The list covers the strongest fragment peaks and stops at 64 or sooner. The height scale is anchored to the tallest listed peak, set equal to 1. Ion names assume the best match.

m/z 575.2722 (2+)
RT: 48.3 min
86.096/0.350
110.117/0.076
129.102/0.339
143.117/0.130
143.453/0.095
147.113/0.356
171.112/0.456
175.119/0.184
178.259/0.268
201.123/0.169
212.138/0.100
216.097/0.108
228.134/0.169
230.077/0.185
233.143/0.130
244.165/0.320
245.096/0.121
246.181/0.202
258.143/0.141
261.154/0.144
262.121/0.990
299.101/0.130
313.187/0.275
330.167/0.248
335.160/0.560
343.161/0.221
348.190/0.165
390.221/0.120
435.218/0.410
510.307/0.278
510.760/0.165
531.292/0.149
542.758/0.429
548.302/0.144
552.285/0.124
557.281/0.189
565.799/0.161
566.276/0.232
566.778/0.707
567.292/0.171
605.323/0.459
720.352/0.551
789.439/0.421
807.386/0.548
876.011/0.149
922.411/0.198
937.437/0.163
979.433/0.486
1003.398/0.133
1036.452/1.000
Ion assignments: 1036.452 y(12)+ | 720.352 y(8)+ | 807.386 y(9)+ | 979.433 y(11)+ | 605.323 y(7)+ | 171.112 b(2)+ | 435.218 y(5)+ | 147.113 y(1)+ | 86.096 immonium L/I | 129.102 y(1)-H2O+ | 343.161 b(4)+ | 922.411 y(10)+ | 230.077 int. GGD | 228.134 b(3)+ | 201.123 int. IS | 348.190 y(4)+ | 261.154 y(3)+ | 548.302 y(6)+ | 258.143 int. GIS | 143.117 a(2)+
Candidate sequences:
1) LGGDSN[Deamidated]GISSGGK | secure, 99%
Mods: deamidation on N6
Theoretical neutral mass: 1148.5309 Da
Matched intensity: 47%
Measured neutral mass: 1148.530 Da
Stretches of unproven order: none

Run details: Sample conditions: organism: Saccharomyces cerevisiae. The proteins underwent trypsin digestion. Ion dissociation was performed by HCD.